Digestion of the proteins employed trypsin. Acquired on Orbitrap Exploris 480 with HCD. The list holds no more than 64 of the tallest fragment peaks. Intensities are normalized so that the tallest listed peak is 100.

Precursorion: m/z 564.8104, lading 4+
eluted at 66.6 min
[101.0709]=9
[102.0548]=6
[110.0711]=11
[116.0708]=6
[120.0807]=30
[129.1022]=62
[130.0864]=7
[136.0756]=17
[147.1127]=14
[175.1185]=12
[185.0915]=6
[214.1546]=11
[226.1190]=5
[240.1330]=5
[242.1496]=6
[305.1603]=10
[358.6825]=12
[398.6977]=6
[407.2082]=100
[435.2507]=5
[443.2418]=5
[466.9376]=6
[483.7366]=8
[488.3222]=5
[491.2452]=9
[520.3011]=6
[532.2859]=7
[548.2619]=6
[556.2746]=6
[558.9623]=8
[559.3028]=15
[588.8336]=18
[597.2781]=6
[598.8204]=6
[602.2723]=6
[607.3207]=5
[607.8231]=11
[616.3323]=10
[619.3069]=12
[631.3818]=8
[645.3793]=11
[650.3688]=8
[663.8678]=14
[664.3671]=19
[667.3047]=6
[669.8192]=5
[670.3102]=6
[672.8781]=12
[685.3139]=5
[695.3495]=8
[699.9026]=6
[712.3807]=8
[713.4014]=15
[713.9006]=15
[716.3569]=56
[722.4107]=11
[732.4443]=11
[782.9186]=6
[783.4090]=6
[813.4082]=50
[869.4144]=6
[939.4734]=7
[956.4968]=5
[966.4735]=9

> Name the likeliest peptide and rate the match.
QIKNNNPFKFLVPPQESQK
Probability: 99%

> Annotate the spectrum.
407.2082 y7²⁺
129.1022 y1-H2O
716.3569 y6
813.4082 y7
120.0807 immonium F
664.3671 b11-NH3²⁺
713.9006 b12-NH3²⁺
713.4014 b12-H2O²⁺
147.1127 y1
663.8678 b11-H2O²⁺
672.8781 b11²⁺
619.3069 y5
358.6825 y6²⁺
732.4443 int. PFKFLV
214.1546 a2
722.4107 b12²⁺
607.8231 b10-NH3²⁺
616.3323 b10²⁺
101.0709 a1
491.2452 y4
695.3495 b6-NH3
130.0864 y1-NH3
939.4734 b8-NH3
102.0548 immonium E
602.2723 y5-NH3
242.1496 b2
398.6977 y7-NH3²⁺
667.3047 int. PPQESQ
956.4968 b8
226.1190 int. PQ
488.3222 int. KFLV

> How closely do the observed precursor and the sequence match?
The error is +2.8 ppm relative to the theoretical m/z of 564.8088.

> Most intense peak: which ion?
m/z 407.2082 = y7²⁺; the last 7 residues (PPQESQK), charge 2+.